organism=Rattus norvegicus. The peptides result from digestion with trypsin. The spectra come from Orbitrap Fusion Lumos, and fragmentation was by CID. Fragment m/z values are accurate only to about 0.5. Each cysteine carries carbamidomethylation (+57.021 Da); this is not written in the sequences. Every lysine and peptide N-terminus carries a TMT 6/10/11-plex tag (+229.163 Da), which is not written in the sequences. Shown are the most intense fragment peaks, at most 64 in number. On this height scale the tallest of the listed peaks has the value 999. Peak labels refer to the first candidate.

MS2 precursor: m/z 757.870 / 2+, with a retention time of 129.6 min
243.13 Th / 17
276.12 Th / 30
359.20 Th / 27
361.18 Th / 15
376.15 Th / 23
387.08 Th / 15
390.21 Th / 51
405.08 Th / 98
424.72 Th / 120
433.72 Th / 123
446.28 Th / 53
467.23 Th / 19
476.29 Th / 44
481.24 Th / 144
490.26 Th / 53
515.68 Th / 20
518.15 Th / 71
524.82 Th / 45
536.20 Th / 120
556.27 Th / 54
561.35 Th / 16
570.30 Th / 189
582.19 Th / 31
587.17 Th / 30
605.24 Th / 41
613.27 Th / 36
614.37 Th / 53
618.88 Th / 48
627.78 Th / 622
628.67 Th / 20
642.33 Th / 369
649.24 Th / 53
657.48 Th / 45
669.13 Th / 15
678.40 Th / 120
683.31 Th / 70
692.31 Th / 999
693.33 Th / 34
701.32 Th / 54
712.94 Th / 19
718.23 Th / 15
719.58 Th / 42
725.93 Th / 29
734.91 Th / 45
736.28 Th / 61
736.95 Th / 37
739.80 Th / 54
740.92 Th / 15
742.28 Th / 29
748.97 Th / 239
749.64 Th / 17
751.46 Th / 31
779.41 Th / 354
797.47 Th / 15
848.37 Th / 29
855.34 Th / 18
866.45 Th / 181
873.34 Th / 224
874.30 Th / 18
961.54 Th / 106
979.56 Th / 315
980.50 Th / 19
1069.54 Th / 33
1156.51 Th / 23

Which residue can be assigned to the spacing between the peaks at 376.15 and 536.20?
The interval measures 160.05 and matches cysteine (C) with carbamidomethylation, residue mass 160.03.

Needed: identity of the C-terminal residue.
L/I, that is, leucine or isoleucine.

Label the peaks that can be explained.
mz,ion
376.15,y3 +DEL
536.20,y4 +C
649.24,y5 +I
736.28,y6 +S
873.34,y7 +H
1069.54,y9 +PV
1156.51,y10 +S
359.20,b1 +E
446.28,b2 +S
642.33,b4 +PV
779.41,b5 +H
866.45,b6 +S
433.72,b6++
979.56,b7 +I
627.78,b9++ +CD
692.31,b10++ +E
518.15,y4-H2O
855.34,y7-H2O
848.37,b6-H2O
424.72,b6-H2O++
961.54,b7-H2O
481.24,b7-H2O++
614.37,a4
751.46,a5
748.97,precursor-H2O++
874.30,y7 M+1
980.50,b7 M+1

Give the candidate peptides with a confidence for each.
ESPVHSICDEL
Assignment confidence: 0.99
Runners-up: none in contention

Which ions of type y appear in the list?
y3, y4, y5, y6, y7, y9 and y10.

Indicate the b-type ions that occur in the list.
b1, b2, b4, b5, b6, b7, b9 and b10.

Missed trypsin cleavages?
No missed sites.

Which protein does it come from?
Fructose-1,6-bisphosphatase 1 (Fbp1, P19112), residues 352 to 362.